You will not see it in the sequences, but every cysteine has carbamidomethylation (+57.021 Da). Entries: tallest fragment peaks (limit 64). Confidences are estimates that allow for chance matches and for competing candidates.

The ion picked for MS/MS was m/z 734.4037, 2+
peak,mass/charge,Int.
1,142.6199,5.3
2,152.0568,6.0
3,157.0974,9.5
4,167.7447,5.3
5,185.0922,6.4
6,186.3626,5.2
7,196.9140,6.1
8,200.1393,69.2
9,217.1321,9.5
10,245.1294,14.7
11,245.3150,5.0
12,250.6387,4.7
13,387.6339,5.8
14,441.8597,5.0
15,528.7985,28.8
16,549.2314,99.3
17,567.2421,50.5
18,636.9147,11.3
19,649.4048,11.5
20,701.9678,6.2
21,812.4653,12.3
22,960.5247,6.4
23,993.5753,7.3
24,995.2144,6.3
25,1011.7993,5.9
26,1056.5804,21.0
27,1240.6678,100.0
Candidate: NIPSPFYTIFIR (0.90)
Precursor error: +0.5 ppm; Matched intensity: 54%; Backbone bonds with an ion: 4 of 11; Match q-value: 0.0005; Protein: 26S proteasome non-ATPase regulatory subunit 8 (rpn-12, Q23449); Stretches of unproven order: N1-I2, P3-S4, P5-F6, T8-R12
Fragment annotation:
157.0974	internal PS-CO
185.0922	internal PS
200.1393	a(2)
217.1321	internal PF-CO
245.1294	internal PF
528.7985	y(8)^2+
649.4048	y(5)
812.4653	y(6)
1056.5804	y(8)
1240.6678	y(10)

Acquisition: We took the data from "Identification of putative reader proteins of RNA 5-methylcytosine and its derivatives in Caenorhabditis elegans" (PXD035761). Species sampled: Caenorhabditis elegans. Recorded for this sample: material: whole worm lysate, RNA bait pulldown; time: gravid adult; medium: NGM plates with E. coli HB101. The proteins were cleaved with trypsin. The peptides were measured on Q Exactive. Processing: isotope clusters collapsed and converted to charge 1; other peaks left as measured.